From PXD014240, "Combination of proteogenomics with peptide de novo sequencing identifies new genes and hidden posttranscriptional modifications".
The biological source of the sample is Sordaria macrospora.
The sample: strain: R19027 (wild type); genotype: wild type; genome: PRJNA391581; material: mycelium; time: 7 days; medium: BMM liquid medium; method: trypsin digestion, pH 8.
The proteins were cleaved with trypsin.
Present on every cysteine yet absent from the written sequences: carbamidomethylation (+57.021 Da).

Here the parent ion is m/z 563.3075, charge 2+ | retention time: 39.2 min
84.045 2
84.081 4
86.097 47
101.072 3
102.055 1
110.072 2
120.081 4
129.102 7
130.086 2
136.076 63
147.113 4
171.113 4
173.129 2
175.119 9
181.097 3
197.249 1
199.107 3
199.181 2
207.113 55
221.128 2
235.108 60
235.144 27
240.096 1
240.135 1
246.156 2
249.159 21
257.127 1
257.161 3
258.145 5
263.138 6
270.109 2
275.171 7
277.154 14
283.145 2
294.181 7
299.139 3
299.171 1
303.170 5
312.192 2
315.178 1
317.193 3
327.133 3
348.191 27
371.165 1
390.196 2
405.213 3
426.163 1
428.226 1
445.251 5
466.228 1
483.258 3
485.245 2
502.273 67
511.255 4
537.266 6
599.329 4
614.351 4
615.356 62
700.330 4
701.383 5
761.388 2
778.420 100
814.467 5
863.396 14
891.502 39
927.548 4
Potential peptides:
* AYIYLGQAAR 99%
PTMs: none
Monoisotopic mass: 1124.5978 Da
Mass error: +2.3 ppm
Share of listed intensity explained: 78%
Cleavages seen: 8 of 9
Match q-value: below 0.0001
Species: Sordaria macrospora
Measured neutral mass: 1124.600 Da
Residues the ladder does not order: A1-Y2
Annotated peaks: Q-NH3 immonium at 84.045, L/I immonium at 86.097, Q immonium at 101.072, Y immonium at 136.076, LG internal at 171.113, y1+ at 175.119, a2+ at 207.113, b2+ at 235.108, y2+ at 246.156, YI-CO internal at 249.159, GQA internal at 257.127, YI internal at 277.154, LGQ internal at 299.171, y3+ at 317.193, b3+ at 348.191, y4-NH3+ at 428.226, y4+ at 445.251, a4+ at 483.258, y5-NH3+ at 485.245, y5+ at 502.273, b4+ at 511.255, y6+ at 615.356, y7-NH3+ at 761.388, y7+ at 778.420, y8+ at 891.502